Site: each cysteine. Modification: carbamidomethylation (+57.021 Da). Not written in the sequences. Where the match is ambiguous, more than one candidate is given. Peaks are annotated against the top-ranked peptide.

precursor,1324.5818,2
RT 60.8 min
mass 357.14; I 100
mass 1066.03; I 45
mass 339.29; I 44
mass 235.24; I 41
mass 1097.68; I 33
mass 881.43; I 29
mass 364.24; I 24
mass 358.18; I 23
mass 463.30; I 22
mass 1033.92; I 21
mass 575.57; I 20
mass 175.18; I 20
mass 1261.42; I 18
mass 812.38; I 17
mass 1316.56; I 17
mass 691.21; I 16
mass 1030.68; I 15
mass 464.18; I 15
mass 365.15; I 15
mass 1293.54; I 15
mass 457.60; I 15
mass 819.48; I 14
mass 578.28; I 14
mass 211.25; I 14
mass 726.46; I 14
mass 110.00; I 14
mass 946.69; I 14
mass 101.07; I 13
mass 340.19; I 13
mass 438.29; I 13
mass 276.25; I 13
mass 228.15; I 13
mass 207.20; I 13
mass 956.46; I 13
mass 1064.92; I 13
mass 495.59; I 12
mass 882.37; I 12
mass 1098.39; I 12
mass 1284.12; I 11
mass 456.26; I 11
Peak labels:
y1 +R	175.18
y2 +T	276.25
y8	812.38
b3 +EVQ	357.14
b4 +V	456.26
b7 +PHE	819.48
b2-H2O	211.25
b3-H2O	339.29
b4-H2O	438.29
imm H	110.00
b3 iso1	358.18
Ranked matches:
#1 EVQVPHEVDFM(ox)TASSYGSGM(ox)STTR - 0.90
Mods: oxidation on M11 and oxidation on M20; Formula: C110H170N30O42S2; Mass error: -1.5 ppm; Bond coverage: 6 of 23; Order not fixed by the main ion series: E1-Q3, P5-E7, V8-Y16, G17-T22

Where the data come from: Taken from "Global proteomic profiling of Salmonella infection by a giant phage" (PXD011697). The sample: organism: Salmonella enterica serovar Typhimurium; material: cells; medium: M9CA medium with glucose. Protein digestion was performed with trypsin. The instrument in this experiment was Orbitrap Fusion Lumos. Fragment m/z values are accurate only to about 0.5.